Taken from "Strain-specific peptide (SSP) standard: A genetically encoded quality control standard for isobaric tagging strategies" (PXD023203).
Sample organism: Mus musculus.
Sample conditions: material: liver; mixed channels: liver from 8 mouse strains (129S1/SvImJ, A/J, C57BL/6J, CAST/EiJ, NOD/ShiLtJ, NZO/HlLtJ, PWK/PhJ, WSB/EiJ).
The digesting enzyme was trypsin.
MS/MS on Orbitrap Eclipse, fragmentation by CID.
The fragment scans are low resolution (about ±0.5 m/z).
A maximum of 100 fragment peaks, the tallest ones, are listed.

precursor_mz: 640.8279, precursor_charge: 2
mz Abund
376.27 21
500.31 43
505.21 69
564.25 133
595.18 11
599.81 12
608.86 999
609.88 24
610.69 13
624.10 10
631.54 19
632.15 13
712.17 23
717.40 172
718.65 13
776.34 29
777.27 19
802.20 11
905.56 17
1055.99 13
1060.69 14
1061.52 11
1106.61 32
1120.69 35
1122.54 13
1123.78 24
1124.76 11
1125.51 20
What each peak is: 376.27: b(1); 505.21: b(2); 564.25: y(4); 717.40: b(4); 776.34: y(6); 777.27: y(6) M+1; 1106.61: b(7)
ID: [TMTpro]-AEPDIM[Oxidation]ER
Reliability: 0.98
Competing matches: nothing close
PTMs: a TMTpro tag on the N-terminus and oxidation on M6; Molecular formula: C47[13C]7H90N12[15N]2O19S; Backbone bonds with an ion: 4 of 7; Source protein: Peroxisomal sarcosine oxidase (Pipox, Q9D826); Protein positions: 311-318; Residues the ladder does not order: P3-D4, I5-E7